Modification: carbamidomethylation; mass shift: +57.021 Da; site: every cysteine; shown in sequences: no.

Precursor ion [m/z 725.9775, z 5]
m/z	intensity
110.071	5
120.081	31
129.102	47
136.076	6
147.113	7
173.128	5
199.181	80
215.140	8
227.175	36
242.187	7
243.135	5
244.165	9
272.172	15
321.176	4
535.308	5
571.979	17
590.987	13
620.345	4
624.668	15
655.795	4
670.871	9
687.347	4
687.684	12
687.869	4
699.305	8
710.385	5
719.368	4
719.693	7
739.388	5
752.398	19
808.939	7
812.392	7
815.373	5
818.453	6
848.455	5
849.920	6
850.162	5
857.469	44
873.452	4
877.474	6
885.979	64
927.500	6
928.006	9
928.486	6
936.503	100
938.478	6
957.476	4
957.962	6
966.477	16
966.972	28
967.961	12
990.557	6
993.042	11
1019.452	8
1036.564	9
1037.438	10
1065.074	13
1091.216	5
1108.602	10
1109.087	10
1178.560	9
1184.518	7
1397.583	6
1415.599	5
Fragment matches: 147.11 [y1 +K]; 321.18 [y3 +SS]; 535.31 [y5 +TI]; 818.45 [y8 +PSV]; 620.35 [y11^2 +HRQ]; 670.87 [y12^2 +T]; 752.40 [y13^2 +Y]; 808.94 [y14^2 +L]; 857.47 [y15^2 +P]; 571.98 [y15^3]; 885.98 [y16^2 +G]; 590.99 [y16^3]; 936.50 [y17^2 +T]; 624.67 [y17^3]; 993.04 [y18^2 +I]; 1036.56 [y19^2 +S]; 1065.07 [y20^2 +G]; 710.39 [y20^3]; 1108.60 [y21^2 +S]; 739.39 [y21^3]; 227.18 [b2 +LL]; 928.49 [b8]; 129.10 [y1-H2O]; 848.46 [y15-H2O^2]; 877.47 [y16-NH3^2]; 927.50 [y17-H2O^2]; 812.39 [b15-H2O^2]; 199.18 [a2]; 215.14 [int. IT]; 243.14 [int. LE]; 110.07 [imm. H]; 120.08 [imm. F]; 136.08 [imm. Y]; 928.01 [y17-H2O^2+i]
Best candidate: LLEGEETRFSTFSGSITGPLYTHRQPSVTISSK, probability 99%
Theoretical neutral mass: 3624.8424 Da | Precursor error: +2.4 ppm | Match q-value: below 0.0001 | Species: Mus musculus | Observed mass: 3624.851 Da | Residues whose order the peaks leave open: E3-R8, F9-F12, H23-Q25, P26-V28, T29-I30

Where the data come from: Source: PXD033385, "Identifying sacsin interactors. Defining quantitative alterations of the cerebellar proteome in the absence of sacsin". The study's record names Homo sapiens and Mus musculus. Sample conditions: strain: C57BL/6; material: cerebellum; genotype: Sacs knockout; extract: whole tissue lysate (8 M urea); method: Orbitrap Exploris 480. Digestion was done with trypsin. The data were collected using HCD fragmentation.